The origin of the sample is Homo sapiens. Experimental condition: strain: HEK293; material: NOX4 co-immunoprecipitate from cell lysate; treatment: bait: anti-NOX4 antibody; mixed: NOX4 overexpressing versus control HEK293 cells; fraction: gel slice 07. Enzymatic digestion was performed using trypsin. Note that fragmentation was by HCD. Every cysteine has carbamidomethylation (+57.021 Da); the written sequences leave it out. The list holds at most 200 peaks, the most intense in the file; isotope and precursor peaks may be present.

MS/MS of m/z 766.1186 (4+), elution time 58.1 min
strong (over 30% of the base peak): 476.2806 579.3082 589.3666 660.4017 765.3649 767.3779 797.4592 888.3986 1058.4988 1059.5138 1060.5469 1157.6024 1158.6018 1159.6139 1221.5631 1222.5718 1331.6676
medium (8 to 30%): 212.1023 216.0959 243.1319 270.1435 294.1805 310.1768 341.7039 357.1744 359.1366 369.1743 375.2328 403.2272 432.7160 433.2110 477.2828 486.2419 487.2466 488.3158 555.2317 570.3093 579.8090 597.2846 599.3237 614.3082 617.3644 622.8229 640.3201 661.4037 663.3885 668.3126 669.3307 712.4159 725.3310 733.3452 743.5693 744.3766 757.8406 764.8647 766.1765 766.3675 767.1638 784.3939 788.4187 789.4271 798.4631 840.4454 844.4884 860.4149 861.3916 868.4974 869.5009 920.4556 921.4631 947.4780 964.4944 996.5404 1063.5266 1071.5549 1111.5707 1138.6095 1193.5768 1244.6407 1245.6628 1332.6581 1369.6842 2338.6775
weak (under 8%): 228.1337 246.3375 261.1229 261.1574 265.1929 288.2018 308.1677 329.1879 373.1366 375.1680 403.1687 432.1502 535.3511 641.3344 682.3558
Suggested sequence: SCLGHLGYLGYPTLCEQDQAHAITVTR via the M+1 peak
Assignment confidence: 90%
Bond coverage: 14 of 26
From protein: Mitochondrial Rho GTPase 2 (RHOT2, Q8IXI1)
Residues: 375-401
Organism: Homo sapiens
Observed mass: 3060.445 Da (M+1 peak)
Residues the ladder does not order: S1-H5, L9-G10, P12-Q17, V25-R27
Identified fragments: 308.1677 LGH internal, 373.1366 EQD internal, 375.1680 TLC internal, 375.2328 y3+, 476.2806 y4+, 477.2828 y4+ isotope, 555.2317 b5+, 589.3666 y5+, 640.3201 a6+, 660.4017 y6+, 661.4037 y6+ isotope, 668.3126 b6+, 725.3310 b7+, 797.4592 y7+, 798.4631 y7+ isotope, 868.4974 y8+, 869.5009 y8+ isotope, 888.3986 b8+, 920.4556 y16++, 996.5404 y9+, 1058.4988 b10+, 1111.5707 y10+, 1193.5768 a11+, 1221.5631 b11+, 1222.5718 b11+ isotope